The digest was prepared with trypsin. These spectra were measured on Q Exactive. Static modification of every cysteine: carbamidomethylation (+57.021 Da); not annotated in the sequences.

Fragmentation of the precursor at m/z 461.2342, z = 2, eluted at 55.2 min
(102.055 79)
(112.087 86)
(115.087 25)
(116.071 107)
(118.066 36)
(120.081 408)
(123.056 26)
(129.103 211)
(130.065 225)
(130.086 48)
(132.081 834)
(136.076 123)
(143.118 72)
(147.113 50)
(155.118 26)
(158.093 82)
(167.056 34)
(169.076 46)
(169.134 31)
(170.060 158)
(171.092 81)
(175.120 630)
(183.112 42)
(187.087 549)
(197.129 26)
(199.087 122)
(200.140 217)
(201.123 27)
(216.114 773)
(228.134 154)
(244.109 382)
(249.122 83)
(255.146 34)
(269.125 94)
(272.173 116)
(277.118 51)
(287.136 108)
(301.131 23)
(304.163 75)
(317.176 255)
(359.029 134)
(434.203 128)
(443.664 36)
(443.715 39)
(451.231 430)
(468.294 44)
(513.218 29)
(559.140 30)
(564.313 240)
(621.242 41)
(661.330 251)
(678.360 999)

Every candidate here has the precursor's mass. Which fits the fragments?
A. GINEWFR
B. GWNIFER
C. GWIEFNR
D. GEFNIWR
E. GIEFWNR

B: GWNIFER.

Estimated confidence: confident
Ion assignments: [(102.055, "imm(E)"), (112.087, "imm(R-NH3)"), (120.081, "imm(F)"), (158.093, "y1-NH3"), (175.120, "y1"), (200.140, "internal NI-CO"), (216.114, "a2"), (228.134, "internal NI"), (244.109, "b2"), (249.122, "internal FE-CO"), (277.118, "internal FE"), (287.136, "y2-NH3"), (301.131, "internal WN"), (304.163, "y2"), (434.203, "y3-NH3"), (451.231, "y3"), (564.313, "y4"), (661.330, "y5-NH3"), (678.360, "y5")]